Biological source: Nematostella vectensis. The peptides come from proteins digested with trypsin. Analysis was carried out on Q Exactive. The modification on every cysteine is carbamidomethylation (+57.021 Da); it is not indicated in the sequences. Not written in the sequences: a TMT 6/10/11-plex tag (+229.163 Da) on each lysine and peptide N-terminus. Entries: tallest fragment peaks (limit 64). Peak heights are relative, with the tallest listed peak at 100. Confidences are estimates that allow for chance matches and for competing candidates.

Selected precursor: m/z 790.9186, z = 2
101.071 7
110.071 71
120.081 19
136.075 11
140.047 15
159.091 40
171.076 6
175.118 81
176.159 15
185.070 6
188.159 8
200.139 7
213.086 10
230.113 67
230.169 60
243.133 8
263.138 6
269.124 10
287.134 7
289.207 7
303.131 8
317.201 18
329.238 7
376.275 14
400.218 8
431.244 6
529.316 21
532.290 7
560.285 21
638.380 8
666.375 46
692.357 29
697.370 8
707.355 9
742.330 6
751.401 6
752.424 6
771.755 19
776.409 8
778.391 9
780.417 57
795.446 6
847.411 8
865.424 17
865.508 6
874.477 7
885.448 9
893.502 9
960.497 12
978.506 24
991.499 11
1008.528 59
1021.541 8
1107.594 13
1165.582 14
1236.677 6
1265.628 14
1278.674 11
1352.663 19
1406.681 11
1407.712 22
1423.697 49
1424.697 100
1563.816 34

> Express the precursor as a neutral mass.
1579.823 Da, i.e. (m/z − 1.00728) × 2.

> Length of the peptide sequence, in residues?
11 residues in total.

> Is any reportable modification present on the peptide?
Nope.

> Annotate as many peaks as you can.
[(175.118, "y1 +R"), (874.477, "y7"), (1021.541, "y8 +F"), (317.201, "b1 +S"), (431.244, "b2 +N"), (560.285, "b3 +E"), (707.355, "b4 +F"), (778.391, "b5 +A"), (865.424, "b6 +S"), (978.506, "b7 +L"), (287.134, "y2-17"), (400.218, "y3-17"), (847.411, "b6-18"), (960.497, "b7-18"), (289.207, "a1"), (532.290, "a3"), (120.081, "F immonium"), (159.091, "W immonium"), (230.169, "whole tag")]

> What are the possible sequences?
{"SNEFASLWLER": 0.99}

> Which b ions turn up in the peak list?
b1, b2, b3, b4, b5, b6 and b7.

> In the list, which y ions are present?
y1, y7 and y8.

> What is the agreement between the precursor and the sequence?
Computed m/z 790.9171, giving +1.8 ppm error.